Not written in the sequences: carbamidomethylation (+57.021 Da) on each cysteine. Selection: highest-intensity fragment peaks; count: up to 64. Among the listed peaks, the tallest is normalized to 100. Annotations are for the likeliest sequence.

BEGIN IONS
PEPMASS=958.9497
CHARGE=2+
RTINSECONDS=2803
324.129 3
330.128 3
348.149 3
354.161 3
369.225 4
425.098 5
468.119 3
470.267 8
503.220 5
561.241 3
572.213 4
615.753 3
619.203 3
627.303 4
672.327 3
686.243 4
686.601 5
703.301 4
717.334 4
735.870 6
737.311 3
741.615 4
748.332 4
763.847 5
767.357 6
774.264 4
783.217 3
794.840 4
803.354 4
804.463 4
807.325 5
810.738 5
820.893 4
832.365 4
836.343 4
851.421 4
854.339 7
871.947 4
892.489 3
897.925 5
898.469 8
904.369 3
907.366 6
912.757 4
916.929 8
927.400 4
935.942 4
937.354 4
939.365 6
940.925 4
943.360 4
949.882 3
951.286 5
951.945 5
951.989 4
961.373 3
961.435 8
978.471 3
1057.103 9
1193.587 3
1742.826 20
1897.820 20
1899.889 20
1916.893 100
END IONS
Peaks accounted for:
y3: 369.225
y4: 470.267
y16: 1742.826
b7: 672.327
b8: 832.365
Peptide: SSPLTGECTTADNITPPR
Confidence in the match: probable, 90%
Modified residues: only the fixed ones | Precursor error: -5.1 ppm | Share of listed intensity explained: 9% | Backbone bonds with an ion: 5 of 17 | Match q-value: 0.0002 | Order not shown by the fragments: P3-E7, T9-I14, P16-R18

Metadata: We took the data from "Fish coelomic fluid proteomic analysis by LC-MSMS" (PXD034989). The peptides come from proteins digested with trypsin. Acquisition was done on timsTOF Pro.